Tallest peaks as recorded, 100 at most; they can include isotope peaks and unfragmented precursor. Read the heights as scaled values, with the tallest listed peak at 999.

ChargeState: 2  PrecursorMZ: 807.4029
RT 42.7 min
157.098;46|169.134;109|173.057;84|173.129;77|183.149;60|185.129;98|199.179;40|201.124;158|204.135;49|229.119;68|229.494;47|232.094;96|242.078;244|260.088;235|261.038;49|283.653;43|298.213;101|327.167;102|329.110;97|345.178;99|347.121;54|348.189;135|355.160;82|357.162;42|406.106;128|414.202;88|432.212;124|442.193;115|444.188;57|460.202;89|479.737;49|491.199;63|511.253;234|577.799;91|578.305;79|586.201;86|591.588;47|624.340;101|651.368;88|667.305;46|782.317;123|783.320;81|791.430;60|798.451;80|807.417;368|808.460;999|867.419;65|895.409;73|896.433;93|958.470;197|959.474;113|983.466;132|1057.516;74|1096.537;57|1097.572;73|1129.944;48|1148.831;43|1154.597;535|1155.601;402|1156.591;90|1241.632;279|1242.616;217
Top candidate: N[+0.9840]GSLSPVC[+57.0215]FYDLIK 98%
Formula: C73H112N16O23S
Theoretical neutral mass: 1612.7807 Da
Precursor error: +6.5 ppm
Share of listed intensity explained: 44%
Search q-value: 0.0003
Precursor neutral mass: 1612.791 Da
Residues the ladder does not order: N1-G2, P6-V7, Y10-K14
Annotation: 651.37: y5; 798.45: y6 +F; 958.47: y7 +C[+57.0215]; 479.74: y7++; 1154.60: y9 +PV; 577.80: y9++; 1241.63: y10 +S; 173.06: b2 +N[+0.9840]G; 260.09: b3 +S; 460.20: b5 +LS; 242.08: b3-H2O; 355.16: b4-H2O; 442.19: b5-H2O; 232.09: a3; 432.21: a5; 345.18: internal-GSLS; 357.16: internal-PVC[+57.0215]; 444.19: internal-SPVC[+57.0215]; 586.20: internal-C[+57.0215]FYD; 782.32: internal-PVC[+57.0215]FYD; 578.31: y9++ 13C; 783.32: internal-PVC[+57.0215]FYD 13C; 959.47: y7 13C; 1155.60: y9 13C

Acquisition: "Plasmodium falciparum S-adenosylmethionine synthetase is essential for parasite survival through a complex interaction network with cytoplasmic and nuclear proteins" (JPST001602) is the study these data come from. The enzyme used for digestion was trypsin. Frag. method: HCD.